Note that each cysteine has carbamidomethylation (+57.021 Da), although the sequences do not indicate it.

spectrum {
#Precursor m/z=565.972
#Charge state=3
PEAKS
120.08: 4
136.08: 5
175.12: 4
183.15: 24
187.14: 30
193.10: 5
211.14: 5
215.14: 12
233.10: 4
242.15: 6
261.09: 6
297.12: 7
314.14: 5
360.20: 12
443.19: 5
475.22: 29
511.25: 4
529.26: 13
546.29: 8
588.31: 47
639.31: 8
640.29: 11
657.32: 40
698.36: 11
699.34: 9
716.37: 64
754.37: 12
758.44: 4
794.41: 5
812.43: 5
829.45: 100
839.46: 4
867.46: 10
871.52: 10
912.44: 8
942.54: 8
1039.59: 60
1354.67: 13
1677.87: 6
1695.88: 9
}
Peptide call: TIENAQPILQIDNAR
Certainty: 99%
Modified residues: none
Formula: C72H122N22O25
Theoretical neutral mass: 1694.8951 Da
Intensity explained: 85%
Bonds covered: 10 of 14
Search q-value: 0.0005
From protein: Keratin, type I cytoskeletal 16 (KRT16, P08779)
Location: 182-196
Peptide ends: one end was not made by the enzyme
Residues whose order the peaks leave open: T1-I2, E3-A5, N13-A14
Explained peaks:
175.12  y1
360.20  y3
475.22  y4
588.31  y5
716.37  y6
829.45  y7
942.54  y8
1039.59  y9
215.14  b2
529.26  b5
657.32  b6
754.37  b7
867.46  b8
698.36  y6-H2O
699.34  y6-NH3
812.43  y7-NH3
511.25  b5-H2O
639.31  b6-H2O
640.29  b6-NH3
187.14  a2
839.46  a8
183.15  PI-CO internal
211.14  PI internal
242.15  LQ internal
314.14  NAQ internal
443.19  ENAQ internal

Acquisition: Derived from Mus musculus. Conditions of this sample: material: CD4+ effector T cells; extract: Strep-Tactin affinity purification of PD-1 complexes. Proteolytic enzyme: trypsin. Instrument = Orbitrap Fusion Lumos. Fragments with a clear isotope pattern were recalculated as singly charged ions.